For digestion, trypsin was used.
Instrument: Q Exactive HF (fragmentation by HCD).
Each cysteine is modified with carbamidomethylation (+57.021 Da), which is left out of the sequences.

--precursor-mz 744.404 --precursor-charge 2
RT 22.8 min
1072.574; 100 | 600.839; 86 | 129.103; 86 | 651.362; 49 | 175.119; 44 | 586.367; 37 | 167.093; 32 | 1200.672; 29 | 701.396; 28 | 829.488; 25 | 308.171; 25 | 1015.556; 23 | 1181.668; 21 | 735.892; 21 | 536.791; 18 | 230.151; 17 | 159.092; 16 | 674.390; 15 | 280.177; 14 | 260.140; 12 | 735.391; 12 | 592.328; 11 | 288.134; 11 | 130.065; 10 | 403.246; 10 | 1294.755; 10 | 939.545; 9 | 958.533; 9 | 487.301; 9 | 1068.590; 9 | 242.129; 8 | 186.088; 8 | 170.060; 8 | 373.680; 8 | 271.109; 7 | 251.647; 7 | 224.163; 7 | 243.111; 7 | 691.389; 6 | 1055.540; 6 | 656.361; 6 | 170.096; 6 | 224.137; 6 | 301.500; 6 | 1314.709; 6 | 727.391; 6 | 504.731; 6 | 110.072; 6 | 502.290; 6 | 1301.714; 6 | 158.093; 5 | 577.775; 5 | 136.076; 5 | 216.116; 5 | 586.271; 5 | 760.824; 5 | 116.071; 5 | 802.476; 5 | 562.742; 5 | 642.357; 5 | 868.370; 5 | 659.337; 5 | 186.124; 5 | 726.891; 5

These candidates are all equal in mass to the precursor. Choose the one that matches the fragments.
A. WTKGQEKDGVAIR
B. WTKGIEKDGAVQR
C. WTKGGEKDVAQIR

WTKGGEKDVAQIR, labeled C. Matched b and y ions per candidate: 9 for A, 9 for B and 14 for C.

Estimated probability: 99%
Fragment assignments: 158.093 y1-NH3 | 159.092 Imm-W | 175.119 y1 | 186.124 int KG | 230.151 int TK | 260.140 a2 | 288.134 b2 | 487.301 y4 | 536.791 y10(2+) | 586.367 y5 | 592.328 y11-NH3(2+) | 600.839 y11(2+) | 642.357 y12-H2O(2+) | 651.362 y12(2+) | 701.396 y6 | 735.391 p-H2O(2+) | 735.892 p-NH3(2+) | 829.488 y7 | 958.533 y8 | 1015.556 y9 | 1055.540 y10-NH3 | 1072.574 y10 | 1200.672 y11 | 1301.714 y12